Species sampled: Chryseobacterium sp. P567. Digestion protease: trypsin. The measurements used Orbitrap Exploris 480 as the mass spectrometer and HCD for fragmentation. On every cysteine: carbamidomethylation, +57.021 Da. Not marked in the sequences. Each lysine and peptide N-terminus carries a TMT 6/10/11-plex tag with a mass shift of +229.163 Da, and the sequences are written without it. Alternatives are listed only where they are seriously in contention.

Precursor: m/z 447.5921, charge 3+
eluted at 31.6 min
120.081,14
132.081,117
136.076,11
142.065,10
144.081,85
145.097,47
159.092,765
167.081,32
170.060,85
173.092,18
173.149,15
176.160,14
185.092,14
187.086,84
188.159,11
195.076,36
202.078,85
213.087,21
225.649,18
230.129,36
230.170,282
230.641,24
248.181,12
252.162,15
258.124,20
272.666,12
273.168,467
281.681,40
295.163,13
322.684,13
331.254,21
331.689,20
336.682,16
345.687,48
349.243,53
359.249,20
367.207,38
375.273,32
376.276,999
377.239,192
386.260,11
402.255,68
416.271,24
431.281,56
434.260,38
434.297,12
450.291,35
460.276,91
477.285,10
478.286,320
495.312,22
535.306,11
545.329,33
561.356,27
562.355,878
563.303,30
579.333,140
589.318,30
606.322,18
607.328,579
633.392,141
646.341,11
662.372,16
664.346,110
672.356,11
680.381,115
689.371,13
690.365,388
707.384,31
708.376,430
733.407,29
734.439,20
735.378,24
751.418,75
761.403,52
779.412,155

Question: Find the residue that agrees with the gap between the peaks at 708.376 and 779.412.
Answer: It works out to 71.036, which fits alanine (A) (residue mass 71.037).

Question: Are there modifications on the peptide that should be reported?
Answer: The answer is no.

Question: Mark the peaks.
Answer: 376.28 [y1 +K], 562.36 [y2 +W], 281.68 [y2++], 633.39 [y3 +A], 734.44 [y4 +T], 377.24 [b1 +F], 478.29 [b2 +T], 607.33 [b3 +E], 708.38 [b4 +T], 779.41 [b5 +A], 359.25 [y1-NH3], 545.33 [y2-NH3], 273.17 [y2-NH3++], 460.28 [b2-H2O], 589.32 [b3-H2O], 690.37 [b4-H2O], 761.40 [b5-H2O], 349.24 [a1], 450.29 [a2], 579.33 [a3], 680.38 [a4], 751.42 [a5], 145.10 [int(TA-CO)], 173.09 [int(TA)], 230.13 [int(AW-CO)], 258.12 [int(AW)], 120.08 [imm(F)], 159.09 [imm(W)], 230.17 [intact tag]

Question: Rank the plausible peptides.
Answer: FTETAWK (99%)

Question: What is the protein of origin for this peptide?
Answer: DUF4254 domain-containing protein (EG352_17820, A0A1Z3W7R0, Chryseobacterium indologenes), residues 3 to 9; number of other genes with the same peptide: 4.